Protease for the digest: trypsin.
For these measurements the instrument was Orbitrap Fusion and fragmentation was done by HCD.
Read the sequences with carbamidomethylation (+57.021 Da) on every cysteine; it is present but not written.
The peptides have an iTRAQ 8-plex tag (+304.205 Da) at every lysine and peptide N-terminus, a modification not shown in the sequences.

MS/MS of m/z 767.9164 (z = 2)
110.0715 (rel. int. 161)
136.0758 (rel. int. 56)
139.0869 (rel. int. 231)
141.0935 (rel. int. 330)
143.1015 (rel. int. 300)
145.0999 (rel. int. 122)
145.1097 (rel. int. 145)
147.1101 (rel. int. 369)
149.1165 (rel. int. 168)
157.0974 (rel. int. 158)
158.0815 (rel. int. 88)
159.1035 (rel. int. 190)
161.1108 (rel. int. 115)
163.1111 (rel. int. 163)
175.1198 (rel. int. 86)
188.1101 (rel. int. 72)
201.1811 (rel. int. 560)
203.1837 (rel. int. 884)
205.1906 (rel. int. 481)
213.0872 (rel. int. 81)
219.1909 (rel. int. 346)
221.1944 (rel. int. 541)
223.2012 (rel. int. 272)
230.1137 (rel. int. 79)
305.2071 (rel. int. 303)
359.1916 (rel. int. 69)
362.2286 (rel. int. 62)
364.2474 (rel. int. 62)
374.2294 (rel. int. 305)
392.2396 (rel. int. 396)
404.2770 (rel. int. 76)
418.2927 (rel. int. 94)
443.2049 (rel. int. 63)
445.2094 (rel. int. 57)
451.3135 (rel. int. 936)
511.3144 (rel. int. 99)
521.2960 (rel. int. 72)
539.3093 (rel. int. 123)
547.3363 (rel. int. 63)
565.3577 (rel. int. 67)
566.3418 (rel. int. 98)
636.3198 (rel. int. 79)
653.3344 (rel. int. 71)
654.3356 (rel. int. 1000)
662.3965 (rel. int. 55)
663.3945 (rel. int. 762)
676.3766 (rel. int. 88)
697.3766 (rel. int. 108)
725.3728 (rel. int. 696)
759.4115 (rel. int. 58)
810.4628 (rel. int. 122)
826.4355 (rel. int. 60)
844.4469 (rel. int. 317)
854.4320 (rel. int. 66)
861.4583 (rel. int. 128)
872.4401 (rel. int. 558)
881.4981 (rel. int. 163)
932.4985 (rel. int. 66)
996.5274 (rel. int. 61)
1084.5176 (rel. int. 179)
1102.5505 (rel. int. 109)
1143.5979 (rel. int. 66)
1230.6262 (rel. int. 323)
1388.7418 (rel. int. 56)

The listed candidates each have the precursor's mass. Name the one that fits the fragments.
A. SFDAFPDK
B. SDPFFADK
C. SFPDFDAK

A, SFDAFPDK.

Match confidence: 0.99
Assignments: 364.2474 is a1 | 392.2396 is b1 | 451.3135 is y1 | 511.3144 is a2 | 521.2960 is b2-H2O | 539.3093 is b2 | 566.3418 is y2 | 636.3198 is b3-H2O | 654.3356 is b3 | 663.3945 is y3 | 697.3766 is a4 | 725.3728 is b4 | 810.4628 is y4 | 844.4469 is a5 | 854.4320 is b5-H2O | 872.4401 is b5 | 881.4981 is y5 | 996.5274 is y6 | 1084.5176 is b7 | 1143.5979 is y7